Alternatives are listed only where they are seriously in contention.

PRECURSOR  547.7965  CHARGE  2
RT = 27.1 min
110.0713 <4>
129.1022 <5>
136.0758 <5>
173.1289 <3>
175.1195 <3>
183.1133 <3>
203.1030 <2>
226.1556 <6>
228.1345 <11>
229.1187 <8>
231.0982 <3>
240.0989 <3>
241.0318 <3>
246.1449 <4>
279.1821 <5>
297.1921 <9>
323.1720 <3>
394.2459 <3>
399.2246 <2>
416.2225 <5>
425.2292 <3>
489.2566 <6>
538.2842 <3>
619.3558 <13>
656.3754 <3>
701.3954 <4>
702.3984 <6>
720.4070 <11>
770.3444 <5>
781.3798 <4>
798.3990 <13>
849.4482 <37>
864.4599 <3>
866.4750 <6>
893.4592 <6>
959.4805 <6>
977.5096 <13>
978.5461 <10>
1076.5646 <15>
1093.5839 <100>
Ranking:
1. KPAPPQTEQV - 99%
Modified residues: none
Error: +1.5 ppm
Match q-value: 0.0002
Stretches of unproven order: K1-P2, P5-Q6
Peak assignments: 203.1030 int. TE-CO | 226.1556 b2 | 228.1345 y2-H2O | 229.1187 y2-NH3 | 231.0982 int. TE | 246.1449 y2 | 279.1821 b3-H2O | 297.1921 b3 | 323.1720 int. PPQ | 394.2459 b4 | 416.2225 b8-H2O^2 | 425.2292 b8^2 | 489.2566 b9^2 | 619.3558 b6 | 702.3984 b7-H2O | 720.4070 b7 | 781.3798 y7-NH3 | 798.3990 y7 | 849.4482 b8 | 977.5096 b9

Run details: Sample: Homo sapiens. Experimental condition: material: primary tumor tissue (colon); clinical group: colorectal adenocarcinoma; extract: HLA class I peptides (W6/32 immunoprecipitation). Protease: none. The experiment used Orbitrap Ascend as its mass spectrometer.